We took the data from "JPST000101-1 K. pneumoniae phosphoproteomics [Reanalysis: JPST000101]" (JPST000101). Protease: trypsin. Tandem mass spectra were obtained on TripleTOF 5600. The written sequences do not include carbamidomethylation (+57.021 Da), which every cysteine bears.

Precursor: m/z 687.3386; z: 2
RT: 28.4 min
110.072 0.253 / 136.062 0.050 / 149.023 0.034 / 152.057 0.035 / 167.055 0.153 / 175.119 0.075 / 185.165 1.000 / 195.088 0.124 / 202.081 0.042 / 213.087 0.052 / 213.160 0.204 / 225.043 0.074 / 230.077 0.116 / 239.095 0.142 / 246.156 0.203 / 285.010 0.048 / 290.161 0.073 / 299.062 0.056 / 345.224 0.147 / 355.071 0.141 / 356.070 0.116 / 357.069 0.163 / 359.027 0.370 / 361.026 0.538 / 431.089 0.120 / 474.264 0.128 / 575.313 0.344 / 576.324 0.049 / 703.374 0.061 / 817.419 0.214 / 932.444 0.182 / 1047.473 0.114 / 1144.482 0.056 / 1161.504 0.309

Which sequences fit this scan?
1. LVNDDNQTEVAR (confident)

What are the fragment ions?
175.119: y1; 185.165: a2; 202.081: internal ND-CO; 213.160: b2; 230.077: internal ND; 246.156: y2; 345.224: y3; 474.264: y4; 575.313: y5; 703.374: y6; 817.419: y7; 932.444: y8; 1047.473: y9; 1144.482: y10-NH3; 1161.504: y10

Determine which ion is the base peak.
The ion a2 gives the peak at m/z 185.165; it corresponds to the first 2 residues (LV), charge 1+, minus CO.

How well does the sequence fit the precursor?
From the calculated m/z, 687.3364, an error of +3.2 ppm follows.

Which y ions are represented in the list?
y1, y2, y3, y4, y5, y6, y7, y8, y9 and y10.

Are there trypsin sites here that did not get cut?
It has none.